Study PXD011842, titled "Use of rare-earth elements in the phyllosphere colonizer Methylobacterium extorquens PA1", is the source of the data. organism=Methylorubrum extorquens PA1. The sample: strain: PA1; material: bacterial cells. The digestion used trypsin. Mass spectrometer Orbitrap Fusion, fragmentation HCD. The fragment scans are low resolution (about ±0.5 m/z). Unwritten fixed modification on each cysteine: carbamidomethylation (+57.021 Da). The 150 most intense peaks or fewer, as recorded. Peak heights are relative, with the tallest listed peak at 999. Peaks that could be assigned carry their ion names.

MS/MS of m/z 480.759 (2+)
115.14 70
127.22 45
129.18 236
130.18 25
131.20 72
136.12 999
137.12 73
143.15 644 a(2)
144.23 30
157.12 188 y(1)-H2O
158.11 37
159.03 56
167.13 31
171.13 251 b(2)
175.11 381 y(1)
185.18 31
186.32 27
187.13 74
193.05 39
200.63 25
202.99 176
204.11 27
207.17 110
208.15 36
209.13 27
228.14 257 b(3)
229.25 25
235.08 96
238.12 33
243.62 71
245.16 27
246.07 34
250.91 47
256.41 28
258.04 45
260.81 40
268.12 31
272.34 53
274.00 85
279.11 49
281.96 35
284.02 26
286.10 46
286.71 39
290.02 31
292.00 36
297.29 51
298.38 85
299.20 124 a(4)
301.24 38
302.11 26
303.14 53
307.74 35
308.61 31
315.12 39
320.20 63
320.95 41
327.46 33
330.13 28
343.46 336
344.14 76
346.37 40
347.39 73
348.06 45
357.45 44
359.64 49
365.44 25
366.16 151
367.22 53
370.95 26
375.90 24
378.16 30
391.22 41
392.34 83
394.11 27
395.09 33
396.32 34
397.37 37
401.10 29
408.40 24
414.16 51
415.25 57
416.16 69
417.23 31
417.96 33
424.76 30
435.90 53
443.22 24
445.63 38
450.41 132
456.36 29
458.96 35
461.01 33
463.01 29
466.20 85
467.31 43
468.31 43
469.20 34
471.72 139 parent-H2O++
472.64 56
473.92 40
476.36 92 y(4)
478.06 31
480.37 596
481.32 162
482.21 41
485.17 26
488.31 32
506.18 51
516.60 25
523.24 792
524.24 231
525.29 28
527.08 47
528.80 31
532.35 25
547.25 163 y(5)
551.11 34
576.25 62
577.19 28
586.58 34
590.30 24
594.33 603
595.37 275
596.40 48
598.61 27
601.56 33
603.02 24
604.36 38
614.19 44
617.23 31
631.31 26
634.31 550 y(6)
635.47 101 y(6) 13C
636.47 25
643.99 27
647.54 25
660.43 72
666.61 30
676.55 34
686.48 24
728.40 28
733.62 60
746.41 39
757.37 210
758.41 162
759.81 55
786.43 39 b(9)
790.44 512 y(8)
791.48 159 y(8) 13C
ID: AVGVSAETAR (prob. 99%)
Mods: none
Elemental formula: C39H69N13O15
Explained intensity: 26%
Bond coverage: 6 of 9
Protein: Transcriptional regulator MntR (mntR, A0A1P8QQV4)
Protein's organism: Methylorubrum extorquens
Precursor neutral mass: 959.503 Da